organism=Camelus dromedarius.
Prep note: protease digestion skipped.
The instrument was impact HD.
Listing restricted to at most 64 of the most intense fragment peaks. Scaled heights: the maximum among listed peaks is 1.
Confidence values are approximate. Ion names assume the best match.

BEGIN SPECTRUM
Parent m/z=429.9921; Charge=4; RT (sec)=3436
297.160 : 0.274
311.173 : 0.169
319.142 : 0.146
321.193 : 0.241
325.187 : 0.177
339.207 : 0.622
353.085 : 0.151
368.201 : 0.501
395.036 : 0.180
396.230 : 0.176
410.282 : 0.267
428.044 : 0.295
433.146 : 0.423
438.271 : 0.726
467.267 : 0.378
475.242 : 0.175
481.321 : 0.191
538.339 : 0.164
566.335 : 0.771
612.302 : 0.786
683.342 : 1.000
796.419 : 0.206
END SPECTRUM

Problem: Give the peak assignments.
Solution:
ion	m/z
y2 +YH	319.14
y3 +R	475.24
y4 +H	612.30
y5 +A	683.34
y6 +L	796.42
b3 +[Gln->pyro-Glu]-QKV	339.21
b4 +V	438.27
b6 +AG	566.34
b3-H2O	321.19
a6	538.34

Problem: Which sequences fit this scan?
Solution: [Gln->pyro-Glu]-QKVVAGVANALAHRYH
Estimated confidence: confident, 99%